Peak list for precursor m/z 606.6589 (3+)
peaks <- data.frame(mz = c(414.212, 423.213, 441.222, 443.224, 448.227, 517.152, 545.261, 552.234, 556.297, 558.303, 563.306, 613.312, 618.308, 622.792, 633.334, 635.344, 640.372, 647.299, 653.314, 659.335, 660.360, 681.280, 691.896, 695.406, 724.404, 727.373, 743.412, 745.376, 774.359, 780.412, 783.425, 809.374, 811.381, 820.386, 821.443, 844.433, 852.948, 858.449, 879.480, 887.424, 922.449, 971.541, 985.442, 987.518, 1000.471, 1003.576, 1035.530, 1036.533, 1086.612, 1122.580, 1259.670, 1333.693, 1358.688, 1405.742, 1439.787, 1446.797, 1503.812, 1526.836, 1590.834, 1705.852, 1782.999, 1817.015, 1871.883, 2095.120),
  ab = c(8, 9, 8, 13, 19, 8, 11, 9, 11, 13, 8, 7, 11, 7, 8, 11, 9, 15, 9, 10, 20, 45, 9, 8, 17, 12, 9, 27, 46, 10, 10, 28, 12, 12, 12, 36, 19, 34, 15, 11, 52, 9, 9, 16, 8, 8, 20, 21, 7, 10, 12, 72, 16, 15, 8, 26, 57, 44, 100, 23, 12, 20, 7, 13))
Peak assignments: 552.234 -> y4, 681.280 -> y5 +E, 809.374 -> y6 +K, 922.449 -> y7 +L, 1035.530 -> y8 +I, 1333.693 -> y11 +GQL, 1446.797 -> y12 +L, 1503.812 -> y13 +G, 1590.834 -> y14 +S, 852.948 -> y15^2 +N, 783.425 -> b8, 745.376 -> y6-CH4SO, 971.541 -> y8-CH4SO, 1259.670 -> y10-NH3, 743.412 -> y13-H2O^2, 1526.836 -> y14-CH4SO, 844.433 -> y15-NH3^2, 653.314 -> b7-NH3, 879.480 -> b9-NH3, 1036.533 -> y8+i
What it could be:
1. LNSGLGQLILKEEM[+15.9949]EK, probability 99%
Chemical formula: C78H136N20O27S
Calculated mass: 1816.9605 Da
Precursor error: -3.1 ppm
Backbone bonds with an ion: 10 of 15
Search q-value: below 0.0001
Source protein: Actin-binding LIM protein 1 (ABLIM1, O14639)
Precursor neutral mass: 1816.955 Da

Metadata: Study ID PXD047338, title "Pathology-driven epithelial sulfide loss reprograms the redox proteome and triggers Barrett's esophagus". In terms of species, the sample is from Homo sapiens. Conditions of this sample: material: esophageal biopsy. Digestion enzyme: trypsin. Analysis was carried out on timsTOF Pro 2.